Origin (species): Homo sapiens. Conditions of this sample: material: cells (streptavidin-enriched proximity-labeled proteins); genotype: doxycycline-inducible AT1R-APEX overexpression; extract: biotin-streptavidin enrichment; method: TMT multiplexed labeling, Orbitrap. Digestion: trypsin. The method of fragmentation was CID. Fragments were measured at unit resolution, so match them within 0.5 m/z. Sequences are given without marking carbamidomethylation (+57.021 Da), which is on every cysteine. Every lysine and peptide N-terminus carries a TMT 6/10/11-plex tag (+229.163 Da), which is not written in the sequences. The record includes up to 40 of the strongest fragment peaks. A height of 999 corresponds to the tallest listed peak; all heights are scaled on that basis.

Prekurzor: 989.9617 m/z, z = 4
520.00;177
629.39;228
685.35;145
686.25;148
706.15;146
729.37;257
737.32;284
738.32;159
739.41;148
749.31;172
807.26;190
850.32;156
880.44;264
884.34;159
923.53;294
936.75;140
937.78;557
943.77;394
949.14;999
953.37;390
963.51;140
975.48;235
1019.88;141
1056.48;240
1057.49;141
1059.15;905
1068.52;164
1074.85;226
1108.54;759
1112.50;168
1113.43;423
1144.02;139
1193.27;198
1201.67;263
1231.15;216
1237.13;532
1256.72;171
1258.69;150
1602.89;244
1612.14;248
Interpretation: SLGQNPTEAELQDM(ox)INEVDADGNGTIDFPEFLTM, probability 0.60
Peaks accounted for:
ion	m/z
b11++	685.35
b5	729.37
y6	737.32
y6 M+1	738.32
b14++	880.44
y7	884.34
b8	1056.48
b8 M+1	1057.49
b18++	1108.54
y9	1112.50
b10	1256.72
b21++	1258.69